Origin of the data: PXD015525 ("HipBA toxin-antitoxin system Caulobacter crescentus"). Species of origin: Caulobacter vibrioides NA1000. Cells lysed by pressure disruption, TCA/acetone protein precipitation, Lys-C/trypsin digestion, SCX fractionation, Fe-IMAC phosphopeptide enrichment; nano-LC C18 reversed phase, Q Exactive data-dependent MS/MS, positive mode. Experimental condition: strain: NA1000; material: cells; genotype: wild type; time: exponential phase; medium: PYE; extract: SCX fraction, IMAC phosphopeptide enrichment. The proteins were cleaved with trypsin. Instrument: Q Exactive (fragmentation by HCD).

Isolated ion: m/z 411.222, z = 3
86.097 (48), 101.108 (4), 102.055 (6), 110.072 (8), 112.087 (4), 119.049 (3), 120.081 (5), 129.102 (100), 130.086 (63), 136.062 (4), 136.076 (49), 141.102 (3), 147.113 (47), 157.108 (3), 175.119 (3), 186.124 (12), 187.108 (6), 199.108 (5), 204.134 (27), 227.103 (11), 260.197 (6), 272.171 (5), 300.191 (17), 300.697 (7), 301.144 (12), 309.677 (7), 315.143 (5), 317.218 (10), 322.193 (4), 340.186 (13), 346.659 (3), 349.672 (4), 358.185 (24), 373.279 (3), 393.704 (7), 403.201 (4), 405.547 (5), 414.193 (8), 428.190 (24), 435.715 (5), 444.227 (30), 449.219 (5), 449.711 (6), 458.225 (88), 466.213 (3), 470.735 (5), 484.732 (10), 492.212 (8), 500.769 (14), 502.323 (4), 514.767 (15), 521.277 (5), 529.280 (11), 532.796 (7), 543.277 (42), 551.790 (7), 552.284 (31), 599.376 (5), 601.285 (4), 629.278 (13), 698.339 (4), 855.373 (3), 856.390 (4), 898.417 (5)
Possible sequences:
* RTWRDAEIGK [firm, 99%]
Molecular formula: C53H86N18O16; Calculated monoisotopic mass: 1230.6469 Da; Bonds covered: 5 of 9; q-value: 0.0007; Measured neutral mass: 1230.644 Da; Order not shown by the fragments: R1-D5
Explained peaks:
147.11,y1
204.13,y2
317.22,y3
358.19,b5^2
393.70,b6^2
458.23,b7^2
514.77,b8^2
543.28,b9^2
129.10,y1-H2O
130.09,y1-NH3
186.12,y2-H2O
187.11,y2-NH3
300.19,y3-NH3
529.28,y9-H2O^2
698.34,b5-NH3
349.67,b5-NH3^2
898.42,b7-NH3
449.22,b7-H2O^2
449.71,b7-NH3^2
405.55,parent-NH3^3
86.10,immonium L/I
101.11,immonium K
102.06,immonium E
112.09,immonium R-NH3
Probably mixed in: YGDRHPELLK, 3+, precursor 409.89. Ions: y2 260.20, y3 373.28, y4 502.32, y5 599.38, b5 629.28, b7 855.37